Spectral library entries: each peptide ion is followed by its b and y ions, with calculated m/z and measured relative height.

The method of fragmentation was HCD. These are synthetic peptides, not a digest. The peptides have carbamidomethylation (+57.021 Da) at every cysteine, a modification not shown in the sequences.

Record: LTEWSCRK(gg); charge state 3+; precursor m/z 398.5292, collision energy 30
215.139: 22 "b2" | 261.156: 5 "y1" | 332.663: 5 "y4(2+)" | 344.182: 1 "b3" |
417.257: 8 "y2" | 425.703: 9 "y5(2+)" | 577.287: 25 "y3" | 617.293: 2 "b5" |
664.320: 100 "y4" | 850.399: 63 "y5" | 933.425: 2 "b7" | 979.441: 2 "y6"

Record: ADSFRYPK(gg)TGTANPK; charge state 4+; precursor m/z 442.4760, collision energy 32
147.113: 29 "y1" | 187.071: 33 "b2" | 244.166: 100 "y2" | 358.208: 16 "y3" |
429.246: 26 "y4" | 465.754: 4 "y8(2+)" | 514.280: 25 "y9(2+)" | 530.293: 26 "y5" |
577.273: 9 "b5" | 587.315: 79 "y6" | 595.812: 6 "y10(2+)" | 673.862: 14 "y11(2+)" |
688.362: 81 "y7" | 740.336: 9 "b6" | 747.397: 19 "y12(2+)" | 930.500: 5 "y8"

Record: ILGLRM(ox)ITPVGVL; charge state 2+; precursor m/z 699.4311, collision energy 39
132.102: 29 "y1" | 227.175: 38 "b2" | 231.170: 23 "y2" | 284.197: 13 "b3" |
288.192: 5 "y3" | 350.712: 6 "b6(2+)" | 407.254: 5 "b7(2+)" | 457.778: 22 "b8(2+)" |
484.313: 24 "y5" | 506.305: 19 "b9(2+)" | 553.382: 19 "b5" | 584.350: 2 "b11(2+)" |
585.361: 3 "y6" | 700.417: 17 "b6" | 813.502: 18 "b7" | 914.549: 100 "b8" |
1110.670: 12 "b10" | 1167.692: 61 "b11" | 1171.687: 3 "y11" | 1266.760: 2 "b12"

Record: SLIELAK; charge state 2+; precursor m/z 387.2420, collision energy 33
147.113: 36 "y1" | 201.123: 39 "b2" | 218.150: 65 "y2" | 287.184: 2 "y5(2+)" |
314.207: 2 "b3" | 331.234: 60 "y3" | 460.277: 53 "y4" | 573.361: 100 "y5" |
686.445: 4 "y6"

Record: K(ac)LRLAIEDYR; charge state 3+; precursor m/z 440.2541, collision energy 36
175.119: 14 "y1" | 220.653: 7 "b3(2+)" | 277.195: 2 "b4(2+)" | 284.197: 2 "b2" |
312.713: 2 "b5(2+)" | 338.182: 100 "y2" | 440.298: 26 "b3" | 453.209: 12 "y3" |
518.283: 3 "y8(2+)" | 553.382: 17 "b4" | 574.825: 4 "y9(2+)" | 582.252: 23 "y4" |
624.419: 45 "b5" | 695.336: 8 "y5" | 737.503: 5 "b6" | 766.373: 2 "y6" |
879.457: 1 "y7"

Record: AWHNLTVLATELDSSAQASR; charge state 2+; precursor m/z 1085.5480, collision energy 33
175.119: 7 "y1" | 395.183: 91 "b3" | 461.247: 7 "y4" | 509.226: 67 "b4" |
619.316: 6 "y6" | 622.310: 51 "b5" | 706.348: 100 "y7" | 723.357: 23 "b6" |
724.373: 9 "y14(2+)" | 821.375: 9 "y8" | 822.426: 30 "b7" | 934.459: 23 "y9" |
956.990: 16 "y18(2+)" | 1006.547: 9 "b9" | 1063.501: 24 "y10" | 1164.549: 53 "y11" |
1235.586: 82 "y12" | 1348.670: 79 "y13" | 1447.739: 26 "y14" | 1548.786: 39 "y15" |
1661.870: 19 "y16" | 1775.913: 16 "y17"

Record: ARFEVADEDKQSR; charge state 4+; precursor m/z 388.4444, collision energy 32
175.119: 11 "y1" | 228.146: 30 "b2" | 252.632: 4 "b4(2+)" | 259.656: 8 "y4(2+)" |
262.151: 19 "y2" | 317.169: 16 "y5(2+)" | 375.214: 18 "b3" | 381.691: 13 "y6(2+)" |
390.210: 36 "y3" | 439.204: 43 "y7(2+)" | 474.723: 51 "y8(2+)" | 504.257: 100 "b4" |
518.305: 31 "y4" | 524.257: 6 "y9(2+)" | 603.325: 17 "b5" | 633.331: 33 "y5" |
762.374: 14 "y6" | 877.401: 9 "y7" | 948.438: 4 "y8"

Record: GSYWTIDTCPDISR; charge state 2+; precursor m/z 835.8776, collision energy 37
145.061: 2 "b2" | 175.119: 26 "y1" | 262.151: 20 "y2" | 308.124: 6 "b3" |
375.235: 66 "y3" | 490.262: 4 "y4" | 494.203: 6 "b4" | 587.315: 47 "y5" |
595.251: 6 "b5" | 747.345: 28 "y6" | 848.393: 100 "y7" | 963.420: 87 "y8" |
1076.504: 57 "y9" | 1177.552: 77 "y10" | 1363.631: 10 "y11"

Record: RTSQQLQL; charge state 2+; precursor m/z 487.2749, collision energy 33
132.102: 15 "y1" | 237.127: 10 "b4(2+)" | 258.156: 4 "b2" | 260.160: 7 "y2" |
301.156: 16 "b5(2+)" | 345.188: 9 "b3" | 357.698: 4 "b6(2+)" | 473.247: 37 "b4" |
601.305: 100 "b5" | 714.389: 44 "b6" | 842.448: 16 "b7"

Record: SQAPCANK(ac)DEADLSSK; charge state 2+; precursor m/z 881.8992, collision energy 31
147.113: 4 "y1" | 216.098: 47 "b2" | 234.145: 9 "y2" | 287.135: 17 "b3" |
321.177: 15 "y3" | 434.261: 11 "y4" | 549.288: 7 "y5" | 615.255: 1 "b6" |
620.325: 7 "y6" | 690.309: 6 "y12(2+)" | 729.298: 2 "b7" | 738.835: 100 "y13(2+)" |
749.368: 9 "y7" | 774.354: 21 "y14(2+)" | 864.395: 14 "y8" | 899.404: 1 "b8" |
1034.500: 10 "y9" | 1148.543: 16 "y10" | 1219.580: 19 "y11" | 1379.611: 10 "y12" |
1476.663: 30 "y13" | 1547.701: 5 "y14"

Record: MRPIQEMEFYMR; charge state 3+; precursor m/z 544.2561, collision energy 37
175.119: 100 "y1" | 288.149: 21 "b2" | 306.159: 23 "y2" | 313.676: 10 "b5(2+)" |
378.197: 5 "b6(2+)" | 469.223: 31 "y3" | 498.286: 45 "b4" | 616.291: 73 "y4" |
626.344: 29 "b5" | 745.334: 59 "y5" | 755.387: 60 "b6" | 876.374: 24 "y6" |
886.427: 5 "b7" | 1005.417: 17 "y7" | 1015.470: 8 "b8"

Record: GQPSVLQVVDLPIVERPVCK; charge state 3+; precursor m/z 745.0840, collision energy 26
186.087: 33 "b2" | 469.241: 2 "b5" | 549.310: 6 "y9(2+)" | 605.852: 6 "y10(2+)" |
663.366: 5 "y11(2+)" | 712.900: 11 "y12(2+)" | 762.434: 17 "y13(2+)" | 826.464: 21 "y14(2+)" |
883.006: 29 "y15(2+)" | 932.540: 9 "y16(2+)" | 976.056: 6 "y17(2+)" | 1024.582: 100 "y18(2+)" |
1097.614: 9 "y9" | 1210.698: 2 "y10" | 1325.725: 3 "y11" | 1424.793: 2 "y12"

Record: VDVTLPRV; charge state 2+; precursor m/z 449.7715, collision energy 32
118.086: 4 "y1" | 215.103: 40 "b2" | 274.187: 1 "y2" | 314.171: 2 "b3" |
371.240: 38 "y3" | 415.219: 2 "b4" | 484.324: 29 "y4" | 585.372: 100 "y5" |
684.440: 62 "y6" | 781.457: 3 "b7" | 799.467: 62 "y7"